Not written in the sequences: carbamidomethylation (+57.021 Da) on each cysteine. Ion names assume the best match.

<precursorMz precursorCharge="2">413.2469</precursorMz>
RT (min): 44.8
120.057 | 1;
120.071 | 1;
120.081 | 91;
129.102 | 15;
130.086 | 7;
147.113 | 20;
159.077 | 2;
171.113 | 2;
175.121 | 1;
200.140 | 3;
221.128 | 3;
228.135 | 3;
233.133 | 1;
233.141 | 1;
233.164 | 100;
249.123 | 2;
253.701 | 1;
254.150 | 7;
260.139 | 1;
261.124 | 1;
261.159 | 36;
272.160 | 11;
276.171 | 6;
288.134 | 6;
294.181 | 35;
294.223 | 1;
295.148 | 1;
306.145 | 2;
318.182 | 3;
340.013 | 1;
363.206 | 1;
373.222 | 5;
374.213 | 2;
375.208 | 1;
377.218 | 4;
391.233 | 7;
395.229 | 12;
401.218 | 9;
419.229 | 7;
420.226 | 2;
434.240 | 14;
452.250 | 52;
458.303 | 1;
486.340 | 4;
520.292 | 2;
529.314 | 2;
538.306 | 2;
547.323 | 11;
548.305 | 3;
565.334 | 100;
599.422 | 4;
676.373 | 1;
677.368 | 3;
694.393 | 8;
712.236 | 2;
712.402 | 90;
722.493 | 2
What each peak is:
147.113: y1
294.181: y2
395.229: y3
452.250: y4
565.334: y5
712.402: y6
261.159: b2
129.102: y1-H2O
130.086: y1-NH3
276.171: y2-H2O
377.218: y3-H2O
434.240: y4-H2O
547.323: y5-H2O
548.305: y5-NH3
694.393: y6-H2O
233.164: a2
159.077: int GT
171.113: int IG
221.128: int TF-CO
249.123: int TF
254.150: int IGT-H2O
272.160: int IGT
288.134: int GTF-H2O
306.145: int GTF
318.182: int FIG
419.229: int FIGT
120.081: immonium F
Possible peptides: {"IFIGTFK": "almost certain"}
Modifications: none
Calculated monoisotopic mass: 824.4796 Da
Precursor error: -0.5 ppm
Bonds covered: 6 of 6

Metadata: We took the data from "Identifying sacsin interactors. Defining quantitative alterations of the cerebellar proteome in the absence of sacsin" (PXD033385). Species listed for the study: Homo sapiens and Mus musculus. The sample: strain: C57BL/6; material: cerebellum; genotype: wild type; extract: whole tissue lysate (8 M urea); method: Orbitrap Exploris 480. The proteins underwent trypsin digestion. Fragmentation: HCD.